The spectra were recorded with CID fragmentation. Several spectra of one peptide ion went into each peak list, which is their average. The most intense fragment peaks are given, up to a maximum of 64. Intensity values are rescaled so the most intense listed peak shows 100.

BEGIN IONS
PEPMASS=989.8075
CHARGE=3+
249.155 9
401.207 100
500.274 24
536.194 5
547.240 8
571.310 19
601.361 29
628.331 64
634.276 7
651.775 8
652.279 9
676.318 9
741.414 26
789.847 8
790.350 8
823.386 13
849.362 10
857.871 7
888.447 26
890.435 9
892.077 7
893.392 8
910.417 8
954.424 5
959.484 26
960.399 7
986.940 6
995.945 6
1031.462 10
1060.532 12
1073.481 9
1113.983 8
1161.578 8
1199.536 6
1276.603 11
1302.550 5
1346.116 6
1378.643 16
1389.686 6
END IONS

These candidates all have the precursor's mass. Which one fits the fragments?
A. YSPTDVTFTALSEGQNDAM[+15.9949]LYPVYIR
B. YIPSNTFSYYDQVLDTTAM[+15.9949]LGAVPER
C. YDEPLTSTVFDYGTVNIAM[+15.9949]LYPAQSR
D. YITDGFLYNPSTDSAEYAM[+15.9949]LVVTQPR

B, peptide YIPSNTFSYYDQVLDTTAM[+15.9949]LGAVPER. Matches among the b and y ions: 1 for A, 16 for B, 0 for C and 1 for D.

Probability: 99%
Peak assignments: y(3) at 401.207, y(6) at 628.331, y(7) at 741.414, y(9) at 959.484, y(8) at 888.447, y(4) at 500.274, y(5) at 571.310, b(7) at 823.386, y(10) at 1060.532, y(12) at 1276.603, b(9) at 1073.481, b(6) at 676.318, a(2) at 249.155, y(11) at 1161.578, b(8) at 910.417, internal-PSNTF at 547.240, b(8)-NH3 at 893.392, internal-PSNTFS at 634.276, y(24)++ at 1346.116, y(13) at 1389.686